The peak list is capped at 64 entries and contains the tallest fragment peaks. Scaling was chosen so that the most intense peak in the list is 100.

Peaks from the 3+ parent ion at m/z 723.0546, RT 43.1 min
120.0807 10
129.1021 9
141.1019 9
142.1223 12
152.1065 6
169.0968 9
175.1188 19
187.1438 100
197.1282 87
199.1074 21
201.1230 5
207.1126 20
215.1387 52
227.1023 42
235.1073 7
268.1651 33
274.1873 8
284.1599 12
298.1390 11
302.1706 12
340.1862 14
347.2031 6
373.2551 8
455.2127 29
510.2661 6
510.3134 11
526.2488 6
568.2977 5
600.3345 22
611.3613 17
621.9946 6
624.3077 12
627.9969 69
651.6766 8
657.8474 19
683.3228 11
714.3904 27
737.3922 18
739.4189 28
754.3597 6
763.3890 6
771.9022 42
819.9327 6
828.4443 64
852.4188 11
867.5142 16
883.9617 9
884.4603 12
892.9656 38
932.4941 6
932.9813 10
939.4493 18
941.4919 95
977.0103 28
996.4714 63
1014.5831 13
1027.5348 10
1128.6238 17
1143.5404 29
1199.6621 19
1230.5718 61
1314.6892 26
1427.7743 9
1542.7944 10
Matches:
1. LTAPELDIDANFKQTHVVR, almost certain, 99%
Modified residues: none
Elemental formula: C96H155N27O30
Mass error: -0.6 ppm
Matched intensity: 77%
Backbone bonds with an ion: 18 of 18
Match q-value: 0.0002
Protein: Titin (TTN, Q8WZ42)
Precursor neutral mass: 2166.142 Da
Fragment ions: 187.1438 a2+; 941.4919 y16++; 197.1282 b2-H2O+; 627.9969 y16+++; 828.4443 y14++; 215.1387 b2+; 227.1023 int(PE); 771.9022 y13++; 892.9656 y15++; 268.1651 b3-H2O+; 455.2127 int(PELD); 739.4189 y6+; 977.0103 y17++; 714.3904 y12++; 1314.6892 y11+; 600.3345 y10++; 199.1074 int(PE-CO); 175.1188 y1+; 657.8474 y11++; 1199.6621 y10+; 611.3613 y5+; 1128.6238 y9+; 867.5142 y7+; 340.1862 int(PEL); 1014.5831 y8+; 884.4603 y15-NH3++; 510.3134 y4+; 298.1390 int(APE); 683.3228 int(PELDID); 932.9813 y16-NH3++; 1542.7944 y13+; 120.0807 immonium F; 1027.5348 y18++; 169.0968 int(AP); 141.1019 int(AP-CO); 1427.7743 y12+; 883.9617 y15-H2O++; 274.1873 y2+; 373.2551 y3+; 651.6766 y17+++; 819.9327 y14-NH3++; 763.3890 y13-NH3++; 932.4941 y16-H2O++; 568.2977 int(PELDI)
Probable co-eluting peptide: TLSFGSDLNYATR [z=2] - 302.1706 b3+; 347.2031 y3+; 510.2661 y4+; 624.3077 y5+; 737.3922 y6+; 852.4188 y7+; 939.4493 y8+; 996.4714 y9+; 1143.5404 y10+; 1230.5718 y11+

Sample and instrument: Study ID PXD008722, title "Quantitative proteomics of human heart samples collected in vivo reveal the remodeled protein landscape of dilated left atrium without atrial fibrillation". The sample derives from Homo sapiens. The sample: material: right atrium biopsy; clinical group: mitral valve regurgitation; fraction: 8. Proteins were subjected to digestion with trypsin. Mass spectrometer: Q Exactive. Fragmentation method: HCD.